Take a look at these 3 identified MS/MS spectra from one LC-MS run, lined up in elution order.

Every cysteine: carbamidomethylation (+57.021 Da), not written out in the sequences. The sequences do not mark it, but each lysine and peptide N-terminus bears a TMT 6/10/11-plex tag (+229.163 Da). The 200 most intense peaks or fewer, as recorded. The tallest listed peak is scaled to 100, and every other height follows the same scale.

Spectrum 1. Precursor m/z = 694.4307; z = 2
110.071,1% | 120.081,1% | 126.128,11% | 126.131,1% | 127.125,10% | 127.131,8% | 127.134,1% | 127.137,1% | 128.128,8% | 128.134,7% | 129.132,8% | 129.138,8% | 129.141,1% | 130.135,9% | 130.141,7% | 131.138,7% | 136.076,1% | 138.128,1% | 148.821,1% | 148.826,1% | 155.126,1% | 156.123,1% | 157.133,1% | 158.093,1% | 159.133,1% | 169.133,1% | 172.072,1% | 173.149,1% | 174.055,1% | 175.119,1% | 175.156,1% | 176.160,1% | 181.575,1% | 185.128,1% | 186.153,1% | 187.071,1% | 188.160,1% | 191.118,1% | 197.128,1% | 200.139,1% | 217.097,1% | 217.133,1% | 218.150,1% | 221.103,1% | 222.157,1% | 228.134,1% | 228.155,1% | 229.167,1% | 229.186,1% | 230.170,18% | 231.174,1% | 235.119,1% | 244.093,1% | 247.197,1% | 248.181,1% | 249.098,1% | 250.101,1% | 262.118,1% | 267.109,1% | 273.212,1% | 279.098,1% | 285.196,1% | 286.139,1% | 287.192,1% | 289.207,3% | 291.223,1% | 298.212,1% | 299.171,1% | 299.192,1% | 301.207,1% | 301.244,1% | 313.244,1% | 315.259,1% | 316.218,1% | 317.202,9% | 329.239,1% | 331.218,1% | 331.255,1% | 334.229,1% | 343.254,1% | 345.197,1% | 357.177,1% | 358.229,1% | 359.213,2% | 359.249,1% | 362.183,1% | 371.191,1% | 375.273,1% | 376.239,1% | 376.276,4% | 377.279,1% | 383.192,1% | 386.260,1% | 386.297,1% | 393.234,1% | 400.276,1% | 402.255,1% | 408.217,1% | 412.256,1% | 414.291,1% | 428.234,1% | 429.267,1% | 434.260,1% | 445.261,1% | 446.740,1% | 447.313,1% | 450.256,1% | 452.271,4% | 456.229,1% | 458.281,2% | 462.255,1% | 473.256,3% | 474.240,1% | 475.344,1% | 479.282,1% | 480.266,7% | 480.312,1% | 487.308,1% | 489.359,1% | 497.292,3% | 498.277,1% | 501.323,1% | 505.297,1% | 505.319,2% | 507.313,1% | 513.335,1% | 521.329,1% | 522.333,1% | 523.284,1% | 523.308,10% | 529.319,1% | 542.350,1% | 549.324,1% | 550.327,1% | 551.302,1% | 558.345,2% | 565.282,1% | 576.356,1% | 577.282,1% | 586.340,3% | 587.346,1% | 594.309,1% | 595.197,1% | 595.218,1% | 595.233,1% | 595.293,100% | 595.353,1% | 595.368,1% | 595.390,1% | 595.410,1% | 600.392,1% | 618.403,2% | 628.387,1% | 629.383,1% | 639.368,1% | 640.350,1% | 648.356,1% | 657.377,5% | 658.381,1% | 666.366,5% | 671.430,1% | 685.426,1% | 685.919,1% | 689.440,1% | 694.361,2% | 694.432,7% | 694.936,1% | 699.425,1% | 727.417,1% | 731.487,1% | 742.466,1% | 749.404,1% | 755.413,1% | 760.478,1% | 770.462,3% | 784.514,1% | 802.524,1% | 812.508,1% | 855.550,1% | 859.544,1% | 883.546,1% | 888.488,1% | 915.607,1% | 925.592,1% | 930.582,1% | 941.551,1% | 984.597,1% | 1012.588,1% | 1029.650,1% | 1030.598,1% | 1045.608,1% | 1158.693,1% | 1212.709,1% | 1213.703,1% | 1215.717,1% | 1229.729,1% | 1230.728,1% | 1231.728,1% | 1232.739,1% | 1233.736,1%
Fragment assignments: 376.276: y1, 447.313: y2, 576.356: y3, 689.440: y4, 760.478: y5, 859.544: y6, 930.582: y7, 1045.608: y8, 523.308: y8++, 343.254: b1, 458.281: b2, 529.319: b3, 628.387: b4, 699.425: b5, 812.508: b6, 941.551: b7, 1012.588: b8, 359.249: y1-NH3, 558.345: y3-H2O, 671.430: y4-H2O, 742.466: y5-H2O, 315.259: a1, 501.323: a3, 600.392: a4, 784.514: a6, 984.597: a8, 685.426: precursor-H2O++, 685.919: precursor-NH3++, 694.432: precursor++, 230.170: whole tag, 126.128: reporter ion, 126.131: reporter ion, 127.125: reporter ion, 127.131: reporter ion, 127.134: reporter ion, 127.137: reporter ion, 128.128: reporter ion, 128.134: reporter ion, 129.132: reporter ion, 129.138: reporter ion, 129.141: reporter ion, 130.135: reporter ion, 130.141: reporter ion, 131.138: reporter ion, 231.174: whole tag isotope, 377.279: y1 isotope, 694.936: precursor++ isotope
Putative IDs:
1) LDAVAIEAK (85%)
2) LDAVAIAEK (5%)
Probably co-isolated: ENLAILEK (2+, m/z 694.43): 473.256: b2, 505.319: y2, 586.340: b3, 618.403: y3, 657.377: b4, 731.487: y4, 770.462: b5, 802.524: y5, 883.546: b6, 915.607: y6, 1029.650: y7

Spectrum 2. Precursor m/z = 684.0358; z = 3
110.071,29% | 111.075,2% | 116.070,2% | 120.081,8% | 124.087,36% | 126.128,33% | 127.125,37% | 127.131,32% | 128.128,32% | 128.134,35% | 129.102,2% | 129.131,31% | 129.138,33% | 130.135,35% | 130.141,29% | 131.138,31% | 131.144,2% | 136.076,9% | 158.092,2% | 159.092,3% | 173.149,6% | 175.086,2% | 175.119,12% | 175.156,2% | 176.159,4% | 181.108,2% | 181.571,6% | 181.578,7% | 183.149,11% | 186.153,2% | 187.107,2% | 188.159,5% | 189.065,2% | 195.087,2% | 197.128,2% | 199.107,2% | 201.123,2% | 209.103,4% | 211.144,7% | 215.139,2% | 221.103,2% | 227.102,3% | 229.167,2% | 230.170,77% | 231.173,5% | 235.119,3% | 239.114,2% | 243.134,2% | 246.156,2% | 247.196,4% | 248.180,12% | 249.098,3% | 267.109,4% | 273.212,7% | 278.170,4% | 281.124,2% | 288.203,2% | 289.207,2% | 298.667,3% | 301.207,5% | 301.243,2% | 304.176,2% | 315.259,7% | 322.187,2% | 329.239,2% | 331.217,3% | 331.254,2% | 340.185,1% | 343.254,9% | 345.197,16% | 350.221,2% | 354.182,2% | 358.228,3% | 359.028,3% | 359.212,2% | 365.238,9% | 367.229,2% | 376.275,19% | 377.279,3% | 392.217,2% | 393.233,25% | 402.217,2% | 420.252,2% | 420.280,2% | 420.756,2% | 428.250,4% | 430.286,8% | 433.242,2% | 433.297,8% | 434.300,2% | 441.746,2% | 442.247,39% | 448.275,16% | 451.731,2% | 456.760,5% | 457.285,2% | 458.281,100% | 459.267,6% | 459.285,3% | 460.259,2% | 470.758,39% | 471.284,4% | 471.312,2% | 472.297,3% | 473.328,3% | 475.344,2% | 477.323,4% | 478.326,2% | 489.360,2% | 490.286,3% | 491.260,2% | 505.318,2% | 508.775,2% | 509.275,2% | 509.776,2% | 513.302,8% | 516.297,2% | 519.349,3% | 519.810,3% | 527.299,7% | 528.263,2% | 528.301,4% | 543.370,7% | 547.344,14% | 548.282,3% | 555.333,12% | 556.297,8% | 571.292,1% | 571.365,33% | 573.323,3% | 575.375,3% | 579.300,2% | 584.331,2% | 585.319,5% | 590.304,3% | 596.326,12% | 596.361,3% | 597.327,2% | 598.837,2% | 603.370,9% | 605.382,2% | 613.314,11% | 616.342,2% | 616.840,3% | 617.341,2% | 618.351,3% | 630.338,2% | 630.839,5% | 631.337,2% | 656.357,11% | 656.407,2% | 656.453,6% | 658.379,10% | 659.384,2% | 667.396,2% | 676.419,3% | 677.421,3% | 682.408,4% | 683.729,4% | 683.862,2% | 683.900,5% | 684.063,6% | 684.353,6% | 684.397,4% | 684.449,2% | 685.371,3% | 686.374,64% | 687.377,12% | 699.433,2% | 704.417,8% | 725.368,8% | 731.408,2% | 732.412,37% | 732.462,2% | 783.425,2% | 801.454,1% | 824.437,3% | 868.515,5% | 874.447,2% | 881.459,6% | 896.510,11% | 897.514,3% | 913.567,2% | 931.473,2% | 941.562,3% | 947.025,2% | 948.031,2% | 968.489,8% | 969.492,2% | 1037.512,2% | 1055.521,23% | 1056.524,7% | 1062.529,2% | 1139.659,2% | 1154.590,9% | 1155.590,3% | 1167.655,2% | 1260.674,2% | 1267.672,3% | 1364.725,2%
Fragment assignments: 175.119: y1, 288.203: y2, 459.267: y4, 596.326: y5, 298.667: y5++, 725.368: y6, 824.437: y7, 881.459: y8, 968.489: y9, 1055.521: y10, 528.263: y10++, 1154.590: y11, 1267.672: y12, 1364.725: y13, 345.197: b1, 458.281: b2, 555.333: b3, 686.374: b4, 783.425: b5, 896.510: b6, 158.092: y1-NH3, 579.300: y5-NH3, 354.182: y6-H2O++, 1037.512: y10-H2O, 430.286: a2, 658.379: a4, 868.515: a6, 110.071: imm. H, 230.170: whole tag, 126.128: reporter ion, 127.125: reporter ion, 127.131: reporter ion, 128.128: reporter ion, 128.134: reporter ion, 129.131: reporter ion, 129.138: reporter ion, 130.135: reporter ion, 130.141: reporter ion, 131.138: reporter ion, 131.144: reporter ion, 111.075: imm. H isotope, 231.173: whole tag isotope, 459.285: b2 isotope, 597.327: y5 isotope, 659.384: a4 isotope, 687.377: b4 isotope, 897.514: b6 isotope, 969.492: y9 isotope, 1056.524: y10 isotope, 1155.590: y11 isotope
Putative IDs:
1) DIPMPLVSSGVEHGNLR (99%)

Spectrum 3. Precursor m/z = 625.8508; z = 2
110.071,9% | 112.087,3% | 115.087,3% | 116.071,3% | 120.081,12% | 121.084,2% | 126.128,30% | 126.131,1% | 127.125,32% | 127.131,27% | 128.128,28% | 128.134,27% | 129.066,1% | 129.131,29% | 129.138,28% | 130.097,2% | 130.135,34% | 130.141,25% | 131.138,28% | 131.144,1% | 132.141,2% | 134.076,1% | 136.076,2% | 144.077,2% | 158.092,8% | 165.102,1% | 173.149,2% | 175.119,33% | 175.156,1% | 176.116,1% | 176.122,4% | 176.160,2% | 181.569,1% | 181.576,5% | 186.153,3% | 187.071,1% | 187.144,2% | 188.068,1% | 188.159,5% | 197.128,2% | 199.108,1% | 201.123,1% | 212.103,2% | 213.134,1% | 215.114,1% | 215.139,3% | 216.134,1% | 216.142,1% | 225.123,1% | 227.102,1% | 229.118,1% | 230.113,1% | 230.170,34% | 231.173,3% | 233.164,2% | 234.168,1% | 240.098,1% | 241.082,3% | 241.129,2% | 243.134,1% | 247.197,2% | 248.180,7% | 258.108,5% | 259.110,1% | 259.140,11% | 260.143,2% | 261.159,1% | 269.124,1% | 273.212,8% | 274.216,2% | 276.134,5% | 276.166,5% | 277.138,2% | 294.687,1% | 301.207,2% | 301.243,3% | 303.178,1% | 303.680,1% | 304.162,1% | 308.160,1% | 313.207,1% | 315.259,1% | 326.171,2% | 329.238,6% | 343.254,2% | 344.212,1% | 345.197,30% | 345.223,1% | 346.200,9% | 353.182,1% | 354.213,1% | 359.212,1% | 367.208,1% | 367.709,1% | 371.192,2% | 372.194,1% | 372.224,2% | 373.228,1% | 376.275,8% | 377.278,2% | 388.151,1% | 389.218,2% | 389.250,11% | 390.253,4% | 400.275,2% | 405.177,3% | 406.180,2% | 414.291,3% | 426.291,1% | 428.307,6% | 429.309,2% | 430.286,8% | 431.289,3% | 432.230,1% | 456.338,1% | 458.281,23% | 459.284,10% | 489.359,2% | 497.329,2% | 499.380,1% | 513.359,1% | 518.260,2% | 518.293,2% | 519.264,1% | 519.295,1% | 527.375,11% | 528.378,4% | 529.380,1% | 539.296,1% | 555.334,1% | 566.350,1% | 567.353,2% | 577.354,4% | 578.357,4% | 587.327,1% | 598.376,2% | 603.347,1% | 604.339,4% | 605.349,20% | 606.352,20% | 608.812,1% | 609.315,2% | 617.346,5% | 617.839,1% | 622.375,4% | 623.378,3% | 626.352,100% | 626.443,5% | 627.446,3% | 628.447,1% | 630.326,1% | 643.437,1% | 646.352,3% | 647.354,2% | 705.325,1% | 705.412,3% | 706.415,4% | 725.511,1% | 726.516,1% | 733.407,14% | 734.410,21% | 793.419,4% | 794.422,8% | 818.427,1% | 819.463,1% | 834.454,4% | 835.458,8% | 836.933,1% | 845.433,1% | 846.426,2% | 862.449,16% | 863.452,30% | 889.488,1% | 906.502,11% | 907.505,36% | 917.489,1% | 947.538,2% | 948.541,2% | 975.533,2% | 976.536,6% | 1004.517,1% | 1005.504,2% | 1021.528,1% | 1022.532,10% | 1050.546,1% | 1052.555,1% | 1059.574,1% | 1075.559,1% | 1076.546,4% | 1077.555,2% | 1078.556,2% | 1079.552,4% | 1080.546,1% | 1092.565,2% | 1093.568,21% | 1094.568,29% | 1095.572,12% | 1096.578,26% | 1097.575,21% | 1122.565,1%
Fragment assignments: 175.119: y1, 276.166: y2, 389.250: y3, 518.293: y4, 646.352: y5, 793.419: y6, 906.502: y7, 345.197: b1, 458.281: b2, 605.349: b3, 733.407: b4, 862.449: b5, 975.533: b6, 158.092: y1-NH3, 259.140: y2-NH3, 372.224: y3-NH3, 430.286: a2, 577.354: a3, 705.412: a4, 834.454: a5, 947.538: a6, 353.182: int QEL-H2O, 371.192: int QEL, 389.218: int LFQ, 405.177: int FQE, 518.260: int LFQE, 112.087: imm. R-NH3, 120.081: imm. F, 230.170: whole tag, 126.128: reporter ion, 126.131: reporter ion, 127.125: reporter ion, 127.131: reporter ion, 128.128: reporter ion, 128.134: reporter ion, 129.131: reporter ion, 129.138: reporter ion, 130.135: reporter ion, 130.141: reporter ion, 131.138: reporter ion, 131.144: reporter ion, 121.084: imm. F isotope, 132.141: reporter ion isotope, 176.122: y1 isotope, 231.173: whole tag isotope, 260.143: y2-NH3 isotope, 346.200: b1 isotope, 373.228: y3-NH3 isotope, 390.253: y3 isotope, 406.180: int FQE isotope, 431.289: a2 isotope, 459.284: b2 isotope, 519.295: y4 isotope
Putative IDs:
1) DLFQELTR (99%)

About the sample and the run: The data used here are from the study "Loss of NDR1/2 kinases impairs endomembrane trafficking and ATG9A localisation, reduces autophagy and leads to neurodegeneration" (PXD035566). Organism: Mus musculus. Hippocampus lysis, trypsin digestion, TMT 10-plex labelling, pooling, C18 cleanup, sequential TiO2/Fe-NTA phosphoenrichment (flow-through for total proteome), high-pH reversed-phase fractionation; DDA on Orbitrap Eclipse with HCD MS2 or SPS MS3. Experimental condition: strain: C57BL/6J background; material: hippocampus; time: postnatal day 20; extract: total proteome (phospho-enrichment flow-through), high-pH reversed-phase fraction; tmt mix: 5 control and 5 Ndr1/2 double knockout hippocampi; fraction: high-pH fraction 4. Protease used: trypsin. Fragmentation was carried out by HCD, with Orbitrap Eclipse as the instrument.